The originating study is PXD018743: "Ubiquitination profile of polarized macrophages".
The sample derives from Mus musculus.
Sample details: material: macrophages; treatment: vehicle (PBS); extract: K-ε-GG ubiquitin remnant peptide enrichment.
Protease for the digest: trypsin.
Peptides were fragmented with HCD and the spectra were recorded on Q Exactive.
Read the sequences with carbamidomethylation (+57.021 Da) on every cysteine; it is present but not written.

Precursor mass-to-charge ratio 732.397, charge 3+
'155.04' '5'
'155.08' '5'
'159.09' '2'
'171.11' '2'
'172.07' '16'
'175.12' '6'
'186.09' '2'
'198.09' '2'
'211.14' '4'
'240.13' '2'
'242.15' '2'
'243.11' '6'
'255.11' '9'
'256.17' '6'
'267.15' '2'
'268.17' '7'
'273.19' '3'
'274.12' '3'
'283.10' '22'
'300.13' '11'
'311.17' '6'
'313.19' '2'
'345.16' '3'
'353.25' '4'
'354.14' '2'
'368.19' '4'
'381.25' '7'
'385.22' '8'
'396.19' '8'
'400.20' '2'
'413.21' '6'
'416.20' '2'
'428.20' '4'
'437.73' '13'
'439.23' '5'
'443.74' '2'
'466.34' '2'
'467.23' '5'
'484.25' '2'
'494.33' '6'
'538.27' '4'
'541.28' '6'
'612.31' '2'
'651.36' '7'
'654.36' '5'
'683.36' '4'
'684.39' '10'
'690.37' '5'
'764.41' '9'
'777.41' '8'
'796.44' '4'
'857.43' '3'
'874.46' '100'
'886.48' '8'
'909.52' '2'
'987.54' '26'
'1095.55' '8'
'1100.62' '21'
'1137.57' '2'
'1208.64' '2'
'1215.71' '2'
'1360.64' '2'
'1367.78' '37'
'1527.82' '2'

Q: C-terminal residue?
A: R (arginine).

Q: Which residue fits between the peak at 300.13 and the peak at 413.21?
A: Subtraction gives 113.08, which matches the residue mass of leucine or isoleucine (L/I) (113.08).

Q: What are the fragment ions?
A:
175.12  y_1
690.37  y_4
777.41  y_5
874.46  y_6
437.73  y_6²⁺
987.54  y_7
1100.62  y_8
1367.78  y_11
684.39  y_11²⁺
1527.82  y_12
764.41  y_12²⁺
172.07  b_2
243.11  b_3
300.13  b_4
413.21  b_5
484.25  b_6
1208.64  b_13
857.43  y_6-NH3
155.04  b_2-NH3
283.10  b_4-NH3
396.19  b_5-NH3
467.23  b_6-NH3
538.27  b_7-NH3
385.22  a_5
155.08  internal PG
171.11  internal GI
186.09  internal NA
211.14  internal LP
242.15  internal AGI
256.17  internal IAA
268.17  internal PGL
274.12  internal LC
313.19  internal AGIA
345.16  internal ALC
381.25  internal PGLL
416.20  internal AALC
428.20  internal LCPG
494.33  internal PGLLL

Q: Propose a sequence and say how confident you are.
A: GNAGIAALCPGLLLPSCK(+114.04)LR
Certainty: 98%

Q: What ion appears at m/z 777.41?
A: m/z: 777.41 | Ion: y_5 | Description: the last 5 residues (SCKLR), charge 1+

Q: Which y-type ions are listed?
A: y1, y4, y5, y6, y7, y8, y11 and y12.